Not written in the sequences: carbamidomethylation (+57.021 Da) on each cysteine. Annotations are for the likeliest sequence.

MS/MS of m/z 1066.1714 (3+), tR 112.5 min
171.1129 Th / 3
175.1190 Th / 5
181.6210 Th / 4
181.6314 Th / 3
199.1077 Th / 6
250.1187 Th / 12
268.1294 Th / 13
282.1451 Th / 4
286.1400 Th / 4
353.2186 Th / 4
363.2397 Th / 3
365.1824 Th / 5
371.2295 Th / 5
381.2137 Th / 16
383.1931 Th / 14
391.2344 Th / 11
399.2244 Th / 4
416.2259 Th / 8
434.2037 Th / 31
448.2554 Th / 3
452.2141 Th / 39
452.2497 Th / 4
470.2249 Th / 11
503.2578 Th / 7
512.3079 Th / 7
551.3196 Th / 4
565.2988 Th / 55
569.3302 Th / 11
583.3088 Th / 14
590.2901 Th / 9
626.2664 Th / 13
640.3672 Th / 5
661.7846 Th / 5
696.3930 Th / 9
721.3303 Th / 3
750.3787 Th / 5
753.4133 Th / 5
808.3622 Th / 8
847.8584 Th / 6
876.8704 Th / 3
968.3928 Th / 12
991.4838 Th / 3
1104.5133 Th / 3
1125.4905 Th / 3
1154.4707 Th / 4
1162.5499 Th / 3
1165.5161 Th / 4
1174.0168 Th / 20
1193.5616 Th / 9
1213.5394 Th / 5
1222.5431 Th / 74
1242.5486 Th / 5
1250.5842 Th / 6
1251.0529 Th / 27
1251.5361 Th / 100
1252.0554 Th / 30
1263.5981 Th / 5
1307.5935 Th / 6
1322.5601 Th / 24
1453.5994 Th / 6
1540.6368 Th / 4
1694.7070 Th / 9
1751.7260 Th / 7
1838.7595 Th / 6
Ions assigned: y1 at 175.12, y4 at 416.23, y5 at 503.26, y6 at 590.29, y7 at 721.33, y8 at 808.36, y9 at 968.39, y10 at 1154.47, y11 at 1251.54, y11^2 at 626.27, y12 at 1322.56, y12^2 at 661.78, y13 at 1453.60, y14 at 1540.64, y16 at 1694.71, y16^2 at 847.86, y17 at 1751.73, y18 at 1838.76, y22^2 at 1125.49, y23^2 at 1174.02, y24^2 at 1222.54, y25^2 at 1251.05, y26^2 at 1307.59, b3 at 282.15, b4 at 383.19, b5 at 470.22, b6 at 583.31, b7 at 696.39, b8 at 753.41, y24-18^2 at 1213.54, y25-17^2 at 1242.55, b4-18 at 365.18, b5-18 at 452.21, b6-18 at 565.30, internal-LG at 171.11, internal-PT at 199.11, internal-PTS-18 at 268.13, internal-PTS at 286.14, internal-SILG at 371.23, internal-PPVS at 381.21, internal-PPPV at 391.23, internal-PTSI at 399.22, internal-PTSIL at 512.31, internal-PTSILG at 569.33
Leading candidate: [Acetyl]-AAPTSILGPPPVSQSGPGSMAPWCSMSSGPSR 99%
Theoretical neutral mass: 3195.4787 Da
Precursor mass error: +4.3 ppm
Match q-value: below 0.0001
Residues the ladder does not order: A1-P3, P11-Q14, P17-G18, G29-S31

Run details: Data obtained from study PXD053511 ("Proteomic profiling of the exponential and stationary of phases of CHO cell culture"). Species: Cricetulus griseus. Sample conditions: strain: CHO-K1GS (non-antibody producing); material: cell pellet; medium: CD FortiCHO with 4 mM L-glutamine; treatment: cycloheximide before harvest; dose: 100 µg/ml for 5 min; time: 96 h (exponential phase). The protease here was trypsin. Recorded with HCD fragmentation (instrument: Orbitrap Eclipse).